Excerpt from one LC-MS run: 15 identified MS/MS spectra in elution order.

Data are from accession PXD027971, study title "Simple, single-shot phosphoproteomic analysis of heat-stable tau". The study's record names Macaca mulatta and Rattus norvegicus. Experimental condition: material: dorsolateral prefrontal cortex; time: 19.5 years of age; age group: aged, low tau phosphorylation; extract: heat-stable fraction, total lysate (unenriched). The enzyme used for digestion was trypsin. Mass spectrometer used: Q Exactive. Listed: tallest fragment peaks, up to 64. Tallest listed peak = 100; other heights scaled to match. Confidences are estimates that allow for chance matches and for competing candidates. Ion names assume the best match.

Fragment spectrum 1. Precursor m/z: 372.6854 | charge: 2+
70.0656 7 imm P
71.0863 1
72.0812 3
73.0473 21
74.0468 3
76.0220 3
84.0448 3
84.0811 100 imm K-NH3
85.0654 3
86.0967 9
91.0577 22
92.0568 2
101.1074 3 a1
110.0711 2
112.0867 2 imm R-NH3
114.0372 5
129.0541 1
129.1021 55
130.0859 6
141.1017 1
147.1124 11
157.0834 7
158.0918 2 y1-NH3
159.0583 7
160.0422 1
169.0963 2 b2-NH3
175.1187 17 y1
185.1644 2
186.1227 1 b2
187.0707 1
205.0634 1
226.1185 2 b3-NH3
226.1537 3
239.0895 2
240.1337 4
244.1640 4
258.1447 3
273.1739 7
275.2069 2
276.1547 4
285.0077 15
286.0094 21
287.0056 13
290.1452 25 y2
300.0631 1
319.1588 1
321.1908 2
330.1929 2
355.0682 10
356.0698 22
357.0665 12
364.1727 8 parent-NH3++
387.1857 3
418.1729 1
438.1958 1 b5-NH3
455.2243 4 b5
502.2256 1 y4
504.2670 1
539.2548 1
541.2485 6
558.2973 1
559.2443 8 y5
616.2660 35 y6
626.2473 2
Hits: {"KGGPDDR": "99%"}
Error: +0.0 ppm
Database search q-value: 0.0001
Residues whose order the peaks leave open: P4-D5

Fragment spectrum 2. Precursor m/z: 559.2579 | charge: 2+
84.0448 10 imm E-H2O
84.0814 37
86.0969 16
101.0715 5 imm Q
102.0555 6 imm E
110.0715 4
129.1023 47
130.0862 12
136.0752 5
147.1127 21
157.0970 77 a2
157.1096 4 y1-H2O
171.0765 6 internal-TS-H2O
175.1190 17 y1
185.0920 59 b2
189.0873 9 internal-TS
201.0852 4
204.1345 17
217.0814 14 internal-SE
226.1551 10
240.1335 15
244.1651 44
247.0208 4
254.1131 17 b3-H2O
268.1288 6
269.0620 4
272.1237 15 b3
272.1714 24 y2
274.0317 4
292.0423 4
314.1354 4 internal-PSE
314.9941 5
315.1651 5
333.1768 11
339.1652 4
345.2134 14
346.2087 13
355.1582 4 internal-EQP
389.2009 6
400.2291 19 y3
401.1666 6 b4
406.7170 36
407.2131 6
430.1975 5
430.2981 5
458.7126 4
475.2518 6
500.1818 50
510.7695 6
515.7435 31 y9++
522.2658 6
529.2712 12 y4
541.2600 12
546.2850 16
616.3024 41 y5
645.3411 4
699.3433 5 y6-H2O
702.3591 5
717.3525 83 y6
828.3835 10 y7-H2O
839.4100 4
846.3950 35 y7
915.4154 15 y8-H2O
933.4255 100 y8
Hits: {"SPSETSEQPR": "99%"}
Error: -3.1 ppm
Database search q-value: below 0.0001
Residues whose order the peaks leave open: none

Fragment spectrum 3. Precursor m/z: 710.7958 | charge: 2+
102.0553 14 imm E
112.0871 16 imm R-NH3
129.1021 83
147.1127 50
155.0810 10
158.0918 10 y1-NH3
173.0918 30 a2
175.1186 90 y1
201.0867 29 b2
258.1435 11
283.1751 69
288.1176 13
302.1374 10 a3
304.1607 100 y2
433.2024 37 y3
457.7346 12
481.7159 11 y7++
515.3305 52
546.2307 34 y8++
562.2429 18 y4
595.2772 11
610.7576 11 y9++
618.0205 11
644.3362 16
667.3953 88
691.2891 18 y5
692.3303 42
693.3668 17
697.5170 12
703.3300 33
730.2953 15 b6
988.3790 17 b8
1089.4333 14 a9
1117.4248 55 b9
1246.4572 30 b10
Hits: {"AEEERDEEEER": "99%"}
Error: +1.4 ppm
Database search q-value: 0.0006
Residues whose order the peaks leave open: A1-E2, R5-D6

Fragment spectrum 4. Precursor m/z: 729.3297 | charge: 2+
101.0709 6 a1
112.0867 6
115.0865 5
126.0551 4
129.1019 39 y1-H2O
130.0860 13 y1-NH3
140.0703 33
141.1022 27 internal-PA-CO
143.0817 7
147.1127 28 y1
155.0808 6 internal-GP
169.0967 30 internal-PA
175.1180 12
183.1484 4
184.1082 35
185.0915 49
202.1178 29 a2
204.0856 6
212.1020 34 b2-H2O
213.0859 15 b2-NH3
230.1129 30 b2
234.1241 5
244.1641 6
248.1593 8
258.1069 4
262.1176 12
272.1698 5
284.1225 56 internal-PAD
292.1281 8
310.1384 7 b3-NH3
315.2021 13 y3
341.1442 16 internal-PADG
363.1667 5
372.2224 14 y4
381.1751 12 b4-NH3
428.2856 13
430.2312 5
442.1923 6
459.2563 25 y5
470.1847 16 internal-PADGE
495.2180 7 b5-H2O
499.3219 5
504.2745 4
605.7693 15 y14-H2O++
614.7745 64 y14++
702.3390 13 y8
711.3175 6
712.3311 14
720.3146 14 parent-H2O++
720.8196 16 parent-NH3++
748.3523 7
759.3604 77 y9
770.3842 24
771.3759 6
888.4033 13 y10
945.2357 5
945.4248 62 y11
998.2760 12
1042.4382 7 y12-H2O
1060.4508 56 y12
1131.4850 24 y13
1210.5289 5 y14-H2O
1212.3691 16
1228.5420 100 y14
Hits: {"QTPADGEGGGESGPAK": "99%"}
Error: +1.3 ppm
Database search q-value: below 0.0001
Residues whose order the peaks leave open: Q1-T2, G9-E11, P14-A15

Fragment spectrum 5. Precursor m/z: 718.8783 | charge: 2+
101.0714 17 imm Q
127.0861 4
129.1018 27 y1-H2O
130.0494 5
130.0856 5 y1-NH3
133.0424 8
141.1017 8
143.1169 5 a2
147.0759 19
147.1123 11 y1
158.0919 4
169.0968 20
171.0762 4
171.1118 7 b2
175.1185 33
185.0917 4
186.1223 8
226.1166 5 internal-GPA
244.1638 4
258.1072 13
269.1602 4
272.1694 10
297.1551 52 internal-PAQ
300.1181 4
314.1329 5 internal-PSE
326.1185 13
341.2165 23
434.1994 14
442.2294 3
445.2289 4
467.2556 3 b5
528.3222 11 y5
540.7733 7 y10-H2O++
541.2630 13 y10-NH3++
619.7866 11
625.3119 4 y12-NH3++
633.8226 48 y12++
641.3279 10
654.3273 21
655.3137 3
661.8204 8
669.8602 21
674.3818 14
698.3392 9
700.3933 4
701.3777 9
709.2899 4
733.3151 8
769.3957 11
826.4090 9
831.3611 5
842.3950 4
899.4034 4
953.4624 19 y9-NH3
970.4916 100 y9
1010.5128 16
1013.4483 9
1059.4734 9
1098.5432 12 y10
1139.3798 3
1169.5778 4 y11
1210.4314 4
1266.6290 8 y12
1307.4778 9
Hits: {"VAPAQPSEEGPARK": "90%"}
Error: +0.1 ppm
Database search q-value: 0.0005
Residues whose order the peaks leave open: V1-A2, P6-E9, G10-R13

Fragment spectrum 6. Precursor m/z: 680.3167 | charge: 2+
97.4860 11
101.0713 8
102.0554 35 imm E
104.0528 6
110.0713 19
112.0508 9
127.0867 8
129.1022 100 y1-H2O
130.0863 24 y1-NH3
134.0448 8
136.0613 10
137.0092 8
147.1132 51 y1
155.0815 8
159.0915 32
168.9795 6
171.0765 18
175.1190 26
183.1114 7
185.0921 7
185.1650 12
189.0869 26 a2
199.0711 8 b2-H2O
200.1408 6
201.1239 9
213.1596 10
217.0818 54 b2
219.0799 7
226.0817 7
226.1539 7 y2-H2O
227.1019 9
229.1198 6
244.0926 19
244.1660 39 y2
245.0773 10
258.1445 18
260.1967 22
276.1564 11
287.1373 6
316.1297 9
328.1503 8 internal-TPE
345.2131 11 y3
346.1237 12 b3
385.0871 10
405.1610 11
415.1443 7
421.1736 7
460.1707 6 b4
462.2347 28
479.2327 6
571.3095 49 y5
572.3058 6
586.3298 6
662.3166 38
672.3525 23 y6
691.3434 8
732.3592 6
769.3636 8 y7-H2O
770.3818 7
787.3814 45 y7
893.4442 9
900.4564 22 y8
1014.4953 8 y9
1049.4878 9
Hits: {"TDENIDTPETPK": "99%"}
Error: -1.0 ppm
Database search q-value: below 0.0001
Residues whose order the peaks leave open: T1-D2, P8-E9

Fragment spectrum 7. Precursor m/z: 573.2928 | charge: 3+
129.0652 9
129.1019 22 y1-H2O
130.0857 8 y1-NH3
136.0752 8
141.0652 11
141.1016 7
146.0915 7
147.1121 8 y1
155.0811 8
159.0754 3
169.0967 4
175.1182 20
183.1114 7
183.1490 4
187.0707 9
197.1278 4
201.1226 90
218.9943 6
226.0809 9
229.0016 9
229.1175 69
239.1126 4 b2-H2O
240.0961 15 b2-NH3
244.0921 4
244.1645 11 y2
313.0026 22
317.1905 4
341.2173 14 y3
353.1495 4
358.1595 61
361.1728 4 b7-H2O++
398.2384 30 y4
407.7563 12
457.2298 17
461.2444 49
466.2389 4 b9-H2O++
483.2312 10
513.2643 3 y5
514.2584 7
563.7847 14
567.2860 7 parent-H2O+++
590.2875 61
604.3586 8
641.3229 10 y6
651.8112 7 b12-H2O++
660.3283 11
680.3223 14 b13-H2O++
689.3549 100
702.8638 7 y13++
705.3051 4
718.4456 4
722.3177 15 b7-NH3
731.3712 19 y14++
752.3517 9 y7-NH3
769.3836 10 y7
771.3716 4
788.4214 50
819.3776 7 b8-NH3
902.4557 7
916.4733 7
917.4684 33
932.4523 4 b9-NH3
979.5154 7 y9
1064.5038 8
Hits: {"QQGPGRDPLQQDGPPK": "99%"}
Error: +1.3 ppm
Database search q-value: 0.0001
Residues whose order the peaks leave open: P4-D7, P8-L9

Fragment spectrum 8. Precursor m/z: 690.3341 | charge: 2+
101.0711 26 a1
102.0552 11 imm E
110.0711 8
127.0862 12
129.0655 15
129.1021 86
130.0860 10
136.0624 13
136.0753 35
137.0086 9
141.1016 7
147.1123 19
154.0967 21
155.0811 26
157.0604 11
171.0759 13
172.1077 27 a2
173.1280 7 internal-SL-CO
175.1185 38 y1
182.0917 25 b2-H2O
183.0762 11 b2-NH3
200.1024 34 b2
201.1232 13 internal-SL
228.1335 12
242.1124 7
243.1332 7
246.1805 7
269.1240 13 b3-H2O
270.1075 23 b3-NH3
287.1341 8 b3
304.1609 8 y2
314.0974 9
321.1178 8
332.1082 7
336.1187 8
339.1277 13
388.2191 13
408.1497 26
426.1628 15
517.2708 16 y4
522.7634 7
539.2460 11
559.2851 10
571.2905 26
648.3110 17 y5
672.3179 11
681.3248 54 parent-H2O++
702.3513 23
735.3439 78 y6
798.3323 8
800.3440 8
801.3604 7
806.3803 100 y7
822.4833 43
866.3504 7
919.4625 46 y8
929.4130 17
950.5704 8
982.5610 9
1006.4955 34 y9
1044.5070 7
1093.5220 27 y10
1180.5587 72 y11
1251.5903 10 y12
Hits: {"QASSSLASMNVER": "99%"}
Error: +1.9 ppm
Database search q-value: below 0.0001
Residues whose order the peaks leave open: N10-V11

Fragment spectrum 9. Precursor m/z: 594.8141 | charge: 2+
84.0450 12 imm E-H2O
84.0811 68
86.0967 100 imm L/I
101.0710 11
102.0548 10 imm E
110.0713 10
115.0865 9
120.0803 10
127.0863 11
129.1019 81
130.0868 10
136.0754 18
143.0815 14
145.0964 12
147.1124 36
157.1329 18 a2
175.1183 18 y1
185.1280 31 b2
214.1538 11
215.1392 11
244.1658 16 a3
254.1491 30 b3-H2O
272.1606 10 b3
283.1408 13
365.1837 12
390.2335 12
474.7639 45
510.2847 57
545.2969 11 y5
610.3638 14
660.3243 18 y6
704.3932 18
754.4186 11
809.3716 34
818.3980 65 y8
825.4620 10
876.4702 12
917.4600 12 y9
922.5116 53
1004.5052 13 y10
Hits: {"LASVSADAEVAR": "99%"}
Error: -0.8 ppm
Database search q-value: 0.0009
Residues whose order the peaks leave open: L1-A2, S5-A6, A8-A11
Another precursor seems to contribute: AALAHSEEVTASQVAATK [z=3] - b2 143.0815, y1 147.1124, y4 390.2335, y7 704.3932, b8 809.3716, y9 876.4702

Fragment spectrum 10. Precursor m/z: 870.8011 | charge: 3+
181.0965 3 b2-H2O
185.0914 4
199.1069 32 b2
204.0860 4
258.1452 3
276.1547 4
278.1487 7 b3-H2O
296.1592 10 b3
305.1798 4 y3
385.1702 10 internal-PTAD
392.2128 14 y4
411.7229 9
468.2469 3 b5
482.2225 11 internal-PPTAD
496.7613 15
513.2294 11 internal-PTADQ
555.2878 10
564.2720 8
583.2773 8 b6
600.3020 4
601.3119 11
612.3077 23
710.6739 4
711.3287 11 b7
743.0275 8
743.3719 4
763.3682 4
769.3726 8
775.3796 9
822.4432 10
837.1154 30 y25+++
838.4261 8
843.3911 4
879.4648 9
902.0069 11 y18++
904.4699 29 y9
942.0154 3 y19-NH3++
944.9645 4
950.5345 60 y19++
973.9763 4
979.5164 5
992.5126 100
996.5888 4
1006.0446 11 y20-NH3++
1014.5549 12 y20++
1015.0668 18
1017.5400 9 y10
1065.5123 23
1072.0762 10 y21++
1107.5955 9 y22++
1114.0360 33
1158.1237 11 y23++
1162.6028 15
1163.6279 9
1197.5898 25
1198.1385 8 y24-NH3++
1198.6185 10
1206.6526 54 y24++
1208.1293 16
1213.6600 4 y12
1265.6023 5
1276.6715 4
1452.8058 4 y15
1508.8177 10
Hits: {"TPPTADQPPPRPAAPVLPTNTVSSAK": "99%"}
Error: +0.1 ppm
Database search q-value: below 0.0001
Residues whose order the peaks leave open: P9-R11, P12-A14, P15-V16, P18-V22, S24-K26

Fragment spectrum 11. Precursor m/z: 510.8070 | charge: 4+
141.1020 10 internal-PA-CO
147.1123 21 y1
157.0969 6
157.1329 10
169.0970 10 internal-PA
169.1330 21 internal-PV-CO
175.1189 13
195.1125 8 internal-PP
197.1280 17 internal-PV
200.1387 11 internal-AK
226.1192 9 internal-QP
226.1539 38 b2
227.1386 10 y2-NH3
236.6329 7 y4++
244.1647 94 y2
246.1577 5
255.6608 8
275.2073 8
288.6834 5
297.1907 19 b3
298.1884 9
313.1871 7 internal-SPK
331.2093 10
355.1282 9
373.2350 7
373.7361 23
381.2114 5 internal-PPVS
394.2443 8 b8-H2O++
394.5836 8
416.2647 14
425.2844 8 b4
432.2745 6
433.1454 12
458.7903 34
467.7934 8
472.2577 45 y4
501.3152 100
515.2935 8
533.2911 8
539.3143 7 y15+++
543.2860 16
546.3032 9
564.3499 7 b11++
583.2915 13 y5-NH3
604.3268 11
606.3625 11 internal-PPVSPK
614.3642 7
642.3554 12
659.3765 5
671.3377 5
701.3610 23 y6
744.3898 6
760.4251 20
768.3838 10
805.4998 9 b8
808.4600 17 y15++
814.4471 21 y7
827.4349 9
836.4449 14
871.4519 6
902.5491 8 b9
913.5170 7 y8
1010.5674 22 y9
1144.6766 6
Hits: {"KPAKPPVSPKPVLTQPMPK": "99%"}
Error: +1.2 ppm
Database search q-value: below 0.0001
Residues whose order the peaks leave open: K1-P2, P5-S8, T14-Q15, P16-M17

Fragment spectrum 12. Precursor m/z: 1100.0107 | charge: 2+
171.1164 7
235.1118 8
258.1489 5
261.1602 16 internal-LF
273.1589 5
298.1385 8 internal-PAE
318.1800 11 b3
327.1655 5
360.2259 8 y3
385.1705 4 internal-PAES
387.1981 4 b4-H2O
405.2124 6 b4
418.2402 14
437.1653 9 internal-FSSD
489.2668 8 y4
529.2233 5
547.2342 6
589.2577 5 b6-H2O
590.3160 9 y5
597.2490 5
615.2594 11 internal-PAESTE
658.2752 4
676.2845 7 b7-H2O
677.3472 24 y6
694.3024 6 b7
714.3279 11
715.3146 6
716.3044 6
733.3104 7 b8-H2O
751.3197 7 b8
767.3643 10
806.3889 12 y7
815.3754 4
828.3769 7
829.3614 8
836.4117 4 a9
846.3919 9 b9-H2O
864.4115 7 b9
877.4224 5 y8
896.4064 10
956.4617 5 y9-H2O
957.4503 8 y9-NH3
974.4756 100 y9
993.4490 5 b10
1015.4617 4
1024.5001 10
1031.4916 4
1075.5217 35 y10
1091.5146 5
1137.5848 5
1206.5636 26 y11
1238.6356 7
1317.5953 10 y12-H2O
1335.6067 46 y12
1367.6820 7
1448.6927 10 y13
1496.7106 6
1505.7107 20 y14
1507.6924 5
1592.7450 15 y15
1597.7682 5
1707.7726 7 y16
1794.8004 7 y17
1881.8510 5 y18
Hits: {"GLFSSDSGIEMTPAESTEVNK": "99%"}
Error: +0.9 ppm
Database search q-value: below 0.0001
Residues whose order the peaks leave open: G1-F3, V19-K21

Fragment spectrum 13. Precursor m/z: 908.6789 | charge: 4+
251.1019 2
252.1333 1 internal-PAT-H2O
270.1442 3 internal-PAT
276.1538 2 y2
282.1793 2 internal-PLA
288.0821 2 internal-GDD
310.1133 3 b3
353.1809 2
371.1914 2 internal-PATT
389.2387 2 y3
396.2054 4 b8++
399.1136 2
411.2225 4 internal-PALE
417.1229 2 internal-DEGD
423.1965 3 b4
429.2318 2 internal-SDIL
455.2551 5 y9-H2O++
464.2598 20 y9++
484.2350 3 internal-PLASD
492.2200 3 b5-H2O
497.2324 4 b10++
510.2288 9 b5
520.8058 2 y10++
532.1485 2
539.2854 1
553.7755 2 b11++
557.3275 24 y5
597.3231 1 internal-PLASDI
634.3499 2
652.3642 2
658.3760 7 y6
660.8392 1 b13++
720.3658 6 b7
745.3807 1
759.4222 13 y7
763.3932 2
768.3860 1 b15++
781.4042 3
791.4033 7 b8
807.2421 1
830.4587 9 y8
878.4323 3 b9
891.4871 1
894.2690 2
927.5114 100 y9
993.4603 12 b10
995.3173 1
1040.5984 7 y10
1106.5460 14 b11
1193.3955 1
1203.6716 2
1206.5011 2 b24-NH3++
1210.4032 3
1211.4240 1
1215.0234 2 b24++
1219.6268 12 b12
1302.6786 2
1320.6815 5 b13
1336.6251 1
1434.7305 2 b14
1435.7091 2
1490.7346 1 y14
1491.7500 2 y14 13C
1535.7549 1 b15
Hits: {"GHDLSPLASDILTNTSGSMDEGDDYLPATTPALEK": "99%"}
Error: -0.5 ppm
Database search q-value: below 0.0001
Residues whose order the peaks leave open: G1-D3, P6-L7, S16-E21, G22-D24, P31-A32, E34-K35

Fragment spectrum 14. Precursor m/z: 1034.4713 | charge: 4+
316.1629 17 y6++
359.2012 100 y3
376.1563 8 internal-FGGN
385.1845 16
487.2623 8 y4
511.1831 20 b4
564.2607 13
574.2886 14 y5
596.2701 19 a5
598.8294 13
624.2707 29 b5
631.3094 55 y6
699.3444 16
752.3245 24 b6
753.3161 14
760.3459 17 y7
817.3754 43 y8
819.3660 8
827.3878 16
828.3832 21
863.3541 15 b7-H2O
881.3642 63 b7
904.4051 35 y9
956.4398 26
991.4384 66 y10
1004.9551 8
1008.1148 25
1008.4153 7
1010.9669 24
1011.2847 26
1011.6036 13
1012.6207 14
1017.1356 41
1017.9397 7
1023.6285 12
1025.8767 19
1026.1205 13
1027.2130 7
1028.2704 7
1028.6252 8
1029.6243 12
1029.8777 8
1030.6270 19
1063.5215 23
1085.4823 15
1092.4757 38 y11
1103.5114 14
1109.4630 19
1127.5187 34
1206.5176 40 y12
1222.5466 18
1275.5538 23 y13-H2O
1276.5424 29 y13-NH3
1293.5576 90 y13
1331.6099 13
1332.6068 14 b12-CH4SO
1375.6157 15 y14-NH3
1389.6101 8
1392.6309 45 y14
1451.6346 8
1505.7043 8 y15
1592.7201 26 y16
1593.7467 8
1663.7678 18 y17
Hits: {"MYTDIQEPM[Oxidation]LSAAQEQFGGNPFASLVSNTSSGEGSQPSR": "95%"}
Error: -0.5 ppm
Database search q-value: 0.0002
Residues whose order the peaks leave open: M1-D4, P8-F22, P37-R39

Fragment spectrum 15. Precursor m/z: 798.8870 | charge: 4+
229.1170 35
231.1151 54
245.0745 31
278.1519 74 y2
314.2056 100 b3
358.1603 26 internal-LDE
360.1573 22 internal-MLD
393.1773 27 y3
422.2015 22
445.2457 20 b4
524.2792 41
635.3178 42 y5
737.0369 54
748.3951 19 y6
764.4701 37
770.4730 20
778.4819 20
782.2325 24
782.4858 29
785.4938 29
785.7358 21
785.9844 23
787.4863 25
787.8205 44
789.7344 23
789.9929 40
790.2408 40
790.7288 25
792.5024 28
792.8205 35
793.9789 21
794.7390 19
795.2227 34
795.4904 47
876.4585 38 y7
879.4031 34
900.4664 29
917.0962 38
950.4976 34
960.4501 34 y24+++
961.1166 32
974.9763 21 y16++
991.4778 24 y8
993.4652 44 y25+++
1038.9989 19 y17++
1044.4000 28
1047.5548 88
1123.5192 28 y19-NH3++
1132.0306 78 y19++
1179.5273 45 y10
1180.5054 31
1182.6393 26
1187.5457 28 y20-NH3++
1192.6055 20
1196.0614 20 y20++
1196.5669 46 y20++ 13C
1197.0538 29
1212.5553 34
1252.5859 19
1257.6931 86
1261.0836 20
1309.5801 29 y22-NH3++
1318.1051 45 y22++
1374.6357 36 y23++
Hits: {"TLVMLDEQGEQLERIEEGMDQINKDMK": "99%"}
Error: +1.3 ppm
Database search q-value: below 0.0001
Residues whose order the peaks leave open: T1-L2, D6-E7, G9-E10, L12-E17, G18-M19, N23-K24, M26-K27